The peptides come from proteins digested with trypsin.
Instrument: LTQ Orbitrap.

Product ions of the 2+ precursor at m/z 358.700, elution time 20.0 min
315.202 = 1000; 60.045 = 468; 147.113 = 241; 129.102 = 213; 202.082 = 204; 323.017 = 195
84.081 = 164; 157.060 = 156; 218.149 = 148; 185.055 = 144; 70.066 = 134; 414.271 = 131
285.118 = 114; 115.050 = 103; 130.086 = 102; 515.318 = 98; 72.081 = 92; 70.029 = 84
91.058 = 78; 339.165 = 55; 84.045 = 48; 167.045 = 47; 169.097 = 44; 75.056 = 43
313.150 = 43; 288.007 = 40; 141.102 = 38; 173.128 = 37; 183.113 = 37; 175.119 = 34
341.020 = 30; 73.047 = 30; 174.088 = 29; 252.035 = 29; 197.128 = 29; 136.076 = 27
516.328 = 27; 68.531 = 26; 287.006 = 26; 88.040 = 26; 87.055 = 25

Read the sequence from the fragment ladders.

The precursor has m/z 358.700 and charge 2+, which gives a neutral mass of 715.385 Da.

y series, C-terminal end first, starting from the mass of water plus a proton (19.018):
y1 147.113: +128.095 = K
y2 218.149: +71.036 = A
y3 315.202: +97.053 = P
y4 414.271: +99.069 = V
y5 515.318: +101.047 = T
From the last y ion to the intact peptide (MH+): 201.07 = a gap, perhaps N + S

The steps fix [201.07]TVPAK, where a mass stands for residues that they leave open.

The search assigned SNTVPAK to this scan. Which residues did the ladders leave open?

SN weighs 201.075, for the gap of 201.07.
Calculated mass 715.386 Da; observed 715.385 Da.

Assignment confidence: 0.99
Explained peaks: 147.113 (y1), 218.149 (y2), 315.202 (y3), 414.271 (y4), 515.318 (y5), 202.082 (b2), 129.102 (y1-H2O), 130.086 (y1-NH3), 185.055 (b2-NH3), 285.118 (b3-H2O), 60.045 (a1), 174.088 (a2), 141.102 (internal PA-CO), 169.097 (internal PA), 197.128 (internal VP), 70.066 (immonium P), 72.081 (immonium V), 84.081 (immonium K-NH3), 87.055 (immonium N)